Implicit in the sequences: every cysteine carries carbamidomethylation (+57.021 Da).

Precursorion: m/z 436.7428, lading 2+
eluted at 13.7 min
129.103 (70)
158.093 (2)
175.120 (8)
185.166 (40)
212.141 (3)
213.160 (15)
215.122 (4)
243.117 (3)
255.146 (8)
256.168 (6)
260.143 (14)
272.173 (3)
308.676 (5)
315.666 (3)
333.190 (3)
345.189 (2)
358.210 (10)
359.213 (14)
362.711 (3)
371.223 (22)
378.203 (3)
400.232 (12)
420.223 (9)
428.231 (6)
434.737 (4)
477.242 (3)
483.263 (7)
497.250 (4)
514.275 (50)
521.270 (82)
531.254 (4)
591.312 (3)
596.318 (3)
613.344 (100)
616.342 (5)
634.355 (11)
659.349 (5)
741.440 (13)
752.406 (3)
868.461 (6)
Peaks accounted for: 613.344 = y6 | 514.275 = y5 | 371.223 = y7²⁺ | 260.143 = b2 | 359.213 = b3 | 741.440 = y7 | 400.232 = y4 | 255.146 = y2-NH3 | 175.120 = y1 | 428.231 = prec-NH3²⁺ | 497.250 = y5-NH3 | 362.711 = y7-NH3²⁺ | 596.318 = y6-NH3 | 243.117 = b2-NH3 | 272.173 = y2 | 158.093 = y1-NH3
Potential peptides:
1) MKVNGAPR (confidence 99%)
Chemical formula: C36H65N13O10S
Theoretical neutral mass: 871.4698 Da
Matched intensity: 46%
Bonds covered: 6 of 7
Observed mass: 871.471 Da

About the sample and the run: The origin of the sample is Homo sapiens. Serum-free conditioned medium was filtered, concentrated (10 kDa cutoff), dissolved in urea/thiourea, reduced, alkylated, trypsin digested and desalted on C18 StageTips. 4 h gradient on a 50 cm C18 EasySpray column, Q Exactive top10 DDA. The sample: strain: MDA-MB-231 bone tropic 1833 subclone; material: conditioned medium (secretome); treatment: hypoxia (1% oxygen); time: 24 h; medium: serum-free DMEM; method: label-free. Protease for the digest: trypsin. The experiment used HCD for fragmentation.